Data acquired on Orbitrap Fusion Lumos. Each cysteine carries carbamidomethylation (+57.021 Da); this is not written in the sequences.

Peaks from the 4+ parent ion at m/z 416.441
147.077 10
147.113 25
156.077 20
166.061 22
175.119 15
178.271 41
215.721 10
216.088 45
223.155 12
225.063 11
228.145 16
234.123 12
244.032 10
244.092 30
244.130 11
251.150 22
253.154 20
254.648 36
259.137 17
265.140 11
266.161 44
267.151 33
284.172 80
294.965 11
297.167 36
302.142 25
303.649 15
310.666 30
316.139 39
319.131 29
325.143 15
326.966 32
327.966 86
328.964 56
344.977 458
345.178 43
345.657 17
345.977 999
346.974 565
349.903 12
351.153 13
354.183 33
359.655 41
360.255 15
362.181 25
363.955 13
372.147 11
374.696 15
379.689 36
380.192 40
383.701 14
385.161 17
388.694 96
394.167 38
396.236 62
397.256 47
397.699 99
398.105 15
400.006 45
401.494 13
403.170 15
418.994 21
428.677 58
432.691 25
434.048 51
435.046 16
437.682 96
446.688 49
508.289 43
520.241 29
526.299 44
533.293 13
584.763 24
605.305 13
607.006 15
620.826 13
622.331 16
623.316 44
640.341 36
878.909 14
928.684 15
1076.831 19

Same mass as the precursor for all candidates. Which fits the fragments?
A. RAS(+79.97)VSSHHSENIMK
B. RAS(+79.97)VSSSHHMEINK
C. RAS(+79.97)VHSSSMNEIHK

Result: C, RAS(+79.97)VHSSSMNEIHK. A count of matched b and y ions gives 3 for A, 3 for B and 10 for C.

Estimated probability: 98%
Assigned peaks: y(1) at 147.113, y(2) at 284.172, y(3) at 397.256, y(4) at 526.299, y(5) at 640.341, b(2) at 228.145, b(5)++ at 316.139, b(6)++ at 359.655, b(7)++ at 403.170, b(8)++ at 446.688, y(2)-H2O at 266.161, y(4)-H2O at 508.289, y(4)-H2O++ at 254.648, y(5)-H2O at 622.331, y(5)-NH3 at 623.316, b(3)-H3PO4 at 297.167, b(4)-H3PO4 at 396.236, b(5)-H3PO4 at 533.293, b(6)-H3PO4++ at 310.666, b(7)-H3PO4++ at 354.183, b(7)-H2O++ at 394.167, b(8)-H3PO4++ at 397.699, b(8)-H2O++ at 437.682, b(10)-H3PO4++ at 520.241, b(11)-H3PO4++ at 584.763, int. EIH-H2O at 362.181, int. EIH at 380.192